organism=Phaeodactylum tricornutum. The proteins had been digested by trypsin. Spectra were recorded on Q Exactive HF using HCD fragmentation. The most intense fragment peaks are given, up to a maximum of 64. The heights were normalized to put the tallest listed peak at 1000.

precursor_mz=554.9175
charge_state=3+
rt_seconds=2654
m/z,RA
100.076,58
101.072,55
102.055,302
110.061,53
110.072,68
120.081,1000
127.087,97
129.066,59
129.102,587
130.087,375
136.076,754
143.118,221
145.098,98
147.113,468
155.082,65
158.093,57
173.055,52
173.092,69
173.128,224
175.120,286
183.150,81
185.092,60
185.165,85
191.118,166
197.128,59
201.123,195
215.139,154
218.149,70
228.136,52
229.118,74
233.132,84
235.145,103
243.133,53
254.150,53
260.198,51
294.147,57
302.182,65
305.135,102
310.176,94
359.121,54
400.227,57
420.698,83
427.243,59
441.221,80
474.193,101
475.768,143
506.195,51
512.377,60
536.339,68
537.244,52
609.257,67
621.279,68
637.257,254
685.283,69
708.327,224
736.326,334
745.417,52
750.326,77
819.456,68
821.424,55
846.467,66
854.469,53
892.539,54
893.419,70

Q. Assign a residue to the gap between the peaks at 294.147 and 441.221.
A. Subtraction gives 147.074, which matches the residue mass of phenylalanine (F) (147.068).

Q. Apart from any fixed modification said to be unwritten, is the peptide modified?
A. Yes, record oxidation on M12.

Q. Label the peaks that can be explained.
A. 147.11 y1 +K, 294.15 y2 +M[Oxidation], 441.22 y3 +F, 685.28 y5 +ED, 474.19 b4, 637.26 b5 +Y, 736.33 b6 +V, 129.10 y1-18, 130.09 y1-17, 750.33 y6-64, 708.33 a6, 102.06 immonium E, 120.08 immonium F, 136.08 immonium Y

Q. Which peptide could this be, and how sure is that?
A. SDRDYVLEEDFM[Oxidation]K
How sure: 0.99